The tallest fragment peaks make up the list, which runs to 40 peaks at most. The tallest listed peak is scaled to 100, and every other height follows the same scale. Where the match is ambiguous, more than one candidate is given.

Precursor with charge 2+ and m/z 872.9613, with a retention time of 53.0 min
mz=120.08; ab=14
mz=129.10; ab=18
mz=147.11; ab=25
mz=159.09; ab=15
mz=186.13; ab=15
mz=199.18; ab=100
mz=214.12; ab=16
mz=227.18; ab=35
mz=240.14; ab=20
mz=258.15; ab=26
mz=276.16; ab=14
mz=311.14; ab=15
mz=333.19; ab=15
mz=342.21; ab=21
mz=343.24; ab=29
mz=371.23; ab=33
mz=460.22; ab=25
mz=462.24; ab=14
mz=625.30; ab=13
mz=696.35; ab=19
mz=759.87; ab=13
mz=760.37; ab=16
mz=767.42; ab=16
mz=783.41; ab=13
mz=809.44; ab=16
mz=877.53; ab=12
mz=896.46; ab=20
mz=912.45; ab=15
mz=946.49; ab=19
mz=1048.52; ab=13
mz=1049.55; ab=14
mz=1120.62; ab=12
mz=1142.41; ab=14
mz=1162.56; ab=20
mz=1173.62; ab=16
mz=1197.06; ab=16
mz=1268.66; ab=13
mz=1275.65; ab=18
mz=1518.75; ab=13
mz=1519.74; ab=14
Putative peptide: LIDTEVQHLAFW(+15.99)EK (low, 60%)
Observed mass: 1743.908 Da
Labelled peaks:
147.11  y1
276.16  y2
625.30  y4
696.35  y5
809.44  y6
946.49  y7
1173.62  y9
1518.75  y12
759.87  y12^2
227.18  b2
342.21  b3
1120.62  b10
129.10  y1-H2O
258.15  y2-H2O
460.22  y3-H2O
199.18  a2
120.08  imm F
159.09  imm W
760.37  y12^2 isotope

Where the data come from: The sample was digested using trypsin. Recorded with HCD fragmentation (instrument: Q Exactive HF-X).